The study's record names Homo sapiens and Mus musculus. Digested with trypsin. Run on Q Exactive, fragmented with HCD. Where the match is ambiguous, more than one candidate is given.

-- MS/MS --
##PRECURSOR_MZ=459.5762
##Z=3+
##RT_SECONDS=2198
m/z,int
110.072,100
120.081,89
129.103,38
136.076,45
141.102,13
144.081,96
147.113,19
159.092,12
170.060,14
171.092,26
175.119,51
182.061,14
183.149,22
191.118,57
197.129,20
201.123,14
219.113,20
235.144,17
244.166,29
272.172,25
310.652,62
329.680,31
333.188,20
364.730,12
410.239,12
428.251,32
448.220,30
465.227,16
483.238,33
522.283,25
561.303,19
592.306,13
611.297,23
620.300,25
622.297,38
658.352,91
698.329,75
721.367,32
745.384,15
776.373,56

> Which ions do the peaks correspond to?
imm H = 110.072, y6 = 658.352, b5^2+ = 310.652, y1 = 175.119, b4 = 483.238, y6^2+ = 329.680, y4 = 448.220, b5 = 620.300, y3 = 333.188, y5 = 561.303, b4-H2O = 465.227, a5 = 592.306

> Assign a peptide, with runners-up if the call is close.
HMTIHVPLDASR (almost certain)

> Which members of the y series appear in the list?
y1, y3, y4, y5 and y6.

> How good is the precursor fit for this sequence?
The error is +2.7 ppm, given a calculated m/z of 459.5750.